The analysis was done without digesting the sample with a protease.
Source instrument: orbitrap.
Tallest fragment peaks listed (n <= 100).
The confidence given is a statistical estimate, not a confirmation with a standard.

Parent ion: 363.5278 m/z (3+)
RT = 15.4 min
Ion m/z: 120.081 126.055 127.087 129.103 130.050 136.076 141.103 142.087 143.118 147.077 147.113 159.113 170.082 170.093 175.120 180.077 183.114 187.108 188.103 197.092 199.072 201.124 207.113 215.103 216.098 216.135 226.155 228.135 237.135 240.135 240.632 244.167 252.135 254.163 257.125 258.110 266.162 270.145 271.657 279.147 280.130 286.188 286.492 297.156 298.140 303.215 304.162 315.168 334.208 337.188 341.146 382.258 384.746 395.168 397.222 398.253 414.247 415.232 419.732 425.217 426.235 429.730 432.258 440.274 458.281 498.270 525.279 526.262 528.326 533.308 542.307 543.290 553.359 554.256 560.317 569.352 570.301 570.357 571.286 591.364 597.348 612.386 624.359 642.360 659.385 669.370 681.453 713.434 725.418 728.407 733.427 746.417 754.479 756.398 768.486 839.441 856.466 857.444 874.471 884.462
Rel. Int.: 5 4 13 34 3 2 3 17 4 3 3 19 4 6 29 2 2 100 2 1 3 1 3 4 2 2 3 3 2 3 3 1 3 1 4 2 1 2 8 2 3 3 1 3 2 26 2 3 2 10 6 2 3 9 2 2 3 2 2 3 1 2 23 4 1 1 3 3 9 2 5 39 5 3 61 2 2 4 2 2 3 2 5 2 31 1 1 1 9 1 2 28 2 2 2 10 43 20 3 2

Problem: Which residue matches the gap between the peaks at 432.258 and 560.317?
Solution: The gap amounts to 128.059; the matching residue is glutamine (Q) at residue mass 128.059.

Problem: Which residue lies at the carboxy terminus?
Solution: Arginine, written R.

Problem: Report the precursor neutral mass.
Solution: 1087.562 Da; that is (m/z − 1.00728) times 3.

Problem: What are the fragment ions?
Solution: y1+ +R 175.120, y2+ +K 303.215, y3+ +E 432.258, y4+ +Q 560.317, y5+ +V 659.385, y6+ +S 746.417, y7+ +Q 874.471, b2+ +DV 215.103, y2-NH3+ 286.188, y3-H2O+ 414.247, y3-NH3+ 415.232, y4-H2O+ 542.307, y4-NH3+ 543.290, y4-H2O++ 271.657, y5-NH3+ 642.360, y6-H2O+ 728.407, y7-H2O+ 856.466, y7-NH3+ 857.444, b2-H2O+ 197.092, a2+ 187.108, a3+ 315.168, internal-QS-CO 188.103, internal-QS 216.098, internal-VQ 228.135, internal-QE 258.110

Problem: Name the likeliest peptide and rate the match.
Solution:
#1 DVQSVQEKR: 99%

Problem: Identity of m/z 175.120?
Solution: m/z 175.120, ion y1+, the last residue (R), charge 1+.

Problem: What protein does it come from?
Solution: Small VCP/p97-interacting protein (SVIP, Q8NHG7), residues 43 to 51.